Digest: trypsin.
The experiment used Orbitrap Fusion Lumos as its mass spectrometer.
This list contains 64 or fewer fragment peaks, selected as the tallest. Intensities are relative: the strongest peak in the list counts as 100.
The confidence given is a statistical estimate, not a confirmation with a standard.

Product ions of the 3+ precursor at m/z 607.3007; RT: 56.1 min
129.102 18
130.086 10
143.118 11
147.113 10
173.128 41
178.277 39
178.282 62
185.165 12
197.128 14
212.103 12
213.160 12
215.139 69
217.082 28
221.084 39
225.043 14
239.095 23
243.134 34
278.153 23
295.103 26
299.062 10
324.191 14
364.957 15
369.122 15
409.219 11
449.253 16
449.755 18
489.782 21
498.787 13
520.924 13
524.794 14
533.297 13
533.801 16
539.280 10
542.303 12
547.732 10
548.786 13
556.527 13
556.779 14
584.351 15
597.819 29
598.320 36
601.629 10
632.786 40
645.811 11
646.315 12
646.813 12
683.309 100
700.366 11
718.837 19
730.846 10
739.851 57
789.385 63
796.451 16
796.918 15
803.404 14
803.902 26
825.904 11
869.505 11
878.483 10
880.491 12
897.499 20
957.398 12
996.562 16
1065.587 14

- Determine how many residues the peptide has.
  The peptide is 17 residues long.

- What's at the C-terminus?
  Residue: lysine (K).

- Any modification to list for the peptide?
  Modifications to report: none.

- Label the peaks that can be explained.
    147.113 y1
  278.153 y2
  957.398 y9
  547.732 y10^2
  632.786 y12^2
  683.309 y13^2
  739.851 y14^2
  789.385 y15^2
  243.134 b2
  129.102 y1-H2O
  130.086 y1-NH3
  730.846 y14-H2O^2
  324.191 b3-H2O
  215.139 a2
  601.629 prec-NH3^3
  409.219 int(TGIH)

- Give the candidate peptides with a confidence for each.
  {"EIVLTGIHTGGYGEDMK": "confident"}

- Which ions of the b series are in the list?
  b2.

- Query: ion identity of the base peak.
  Ion: y13^2. m/z: 683.309. Corresponds to the last 13 residues (TGIHTGGYGEDMK), charge 2+.